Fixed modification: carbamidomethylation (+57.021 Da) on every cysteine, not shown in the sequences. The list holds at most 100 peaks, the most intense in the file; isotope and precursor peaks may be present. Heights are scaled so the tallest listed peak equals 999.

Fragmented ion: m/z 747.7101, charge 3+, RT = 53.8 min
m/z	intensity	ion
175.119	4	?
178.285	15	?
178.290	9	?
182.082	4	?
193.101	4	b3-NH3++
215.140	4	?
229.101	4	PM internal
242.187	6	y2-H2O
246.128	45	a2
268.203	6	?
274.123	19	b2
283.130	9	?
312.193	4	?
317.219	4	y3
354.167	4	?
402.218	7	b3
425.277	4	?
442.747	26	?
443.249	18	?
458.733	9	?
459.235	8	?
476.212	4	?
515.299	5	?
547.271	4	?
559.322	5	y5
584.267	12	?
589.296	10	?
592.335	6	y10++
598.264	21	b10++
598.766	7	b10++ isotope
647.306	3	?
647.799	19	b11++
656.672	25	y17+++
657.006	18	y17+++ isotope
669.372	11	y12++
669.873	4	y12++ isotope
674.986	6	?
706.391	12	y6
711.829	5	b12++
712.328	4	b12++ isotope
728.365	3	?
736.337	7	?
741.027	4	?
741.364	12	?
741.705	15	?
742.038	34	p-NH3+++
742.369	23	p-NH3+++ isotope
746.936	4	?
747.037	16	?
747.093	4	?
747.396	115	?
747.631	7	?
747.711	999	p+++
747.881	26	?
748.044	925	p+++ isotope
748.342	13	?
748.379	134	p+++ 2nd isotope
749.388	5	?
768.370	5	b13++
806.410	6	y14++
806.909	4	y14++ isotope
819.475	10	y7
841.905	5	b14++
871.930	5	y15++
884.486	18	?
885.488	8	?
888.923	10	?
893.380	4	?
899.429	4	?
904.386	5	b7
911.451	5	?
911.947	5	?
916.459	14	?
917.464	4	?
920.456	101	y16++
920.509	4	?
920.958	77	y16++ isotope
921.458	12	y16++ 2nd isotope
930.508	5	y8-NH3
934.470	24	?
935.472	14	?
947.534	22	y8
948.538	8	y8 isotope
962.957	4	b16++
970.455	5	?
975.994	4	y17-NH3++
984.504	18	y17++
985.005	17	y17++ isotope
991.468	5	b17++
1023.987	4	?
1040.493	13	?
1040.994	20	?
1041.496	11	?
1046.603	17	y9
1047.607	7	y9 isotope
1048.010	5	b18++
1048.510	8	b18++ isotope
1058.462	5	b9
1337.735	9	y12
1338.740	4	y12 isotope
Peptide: CIKPMNCPGHVQIFNQGLK
Posterior probability: 99%
Molecular formula: C97H157N29O26S3
Matched intensity: 83%
Cleavages seen: 14 of 18
From protein: Threonine--tRNA ligase (thrS, Q8XE27)
Position in protein: 328-346
Observed mass: 2240.108 Da
Peptide ends: one end was not made by the enzyme
Residues whose order the peaks leave open: C1-I2, N6-C7, P8-G9, N15-Q16

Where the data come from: The sample was sourced from Escherichia coli. The sample: fraction: peptide SEC fraction 9. Digestion enzyme: trypsin. Instrument used: Orbitrap Fusion Lumos. Fragmentation used: HCD.